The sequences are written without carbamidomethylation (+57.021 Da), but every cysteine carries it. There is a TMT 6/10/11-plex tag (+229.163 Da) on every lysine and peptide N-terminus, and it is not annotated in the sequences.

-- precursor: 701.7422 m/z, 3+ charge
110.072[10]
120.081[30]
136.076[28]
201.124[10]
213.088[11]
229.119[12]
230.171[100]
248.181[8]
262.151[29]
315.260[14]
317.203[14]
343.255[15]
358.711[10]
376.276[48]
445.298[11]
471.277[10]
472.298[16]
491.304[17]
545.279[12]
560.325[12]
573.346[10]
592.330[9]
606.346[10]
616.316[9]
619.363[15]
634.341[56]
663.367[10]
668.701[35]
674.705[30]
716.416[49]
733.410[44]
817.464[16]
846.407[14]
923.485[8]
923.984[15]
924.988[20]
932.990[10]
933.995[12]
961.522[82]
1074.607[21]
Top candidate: SPGYVLDLIVTPQN[Deamidated]K
Confidence: secure, 98%
Not ruled out: nothing close
Chemical formula: C91[13C]8H161N19[15N]2O28 | Calculated monoisotopic mass: 2102.2029 Da | Precursor error: +0.9 ppm | Intensity explained: 61% | Organism: Mus musculus | Order not fixed by the main ion series: P2-G3, L6-D7, I9-V10
Explained peaks: 136.08 -> immonium Y | 201.12 -> int VT | 229.12 -> int LD | 230.17 -> intact tag | 317.20 -> b1 | 358.71 -> y4^2 | 376.28 -> y1 | 471.28 -> b3 | 491.30 -> y2 | 606.35 -> a4 | 619.36 -> y3 | 634.34 -> b4 | 716.42 -> y4 | 733.41 -> b5 | 817.46 -> y5 | 961.52 -> b7 | 1074.61 -> b8

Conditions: The sample was taken from Mus musculus. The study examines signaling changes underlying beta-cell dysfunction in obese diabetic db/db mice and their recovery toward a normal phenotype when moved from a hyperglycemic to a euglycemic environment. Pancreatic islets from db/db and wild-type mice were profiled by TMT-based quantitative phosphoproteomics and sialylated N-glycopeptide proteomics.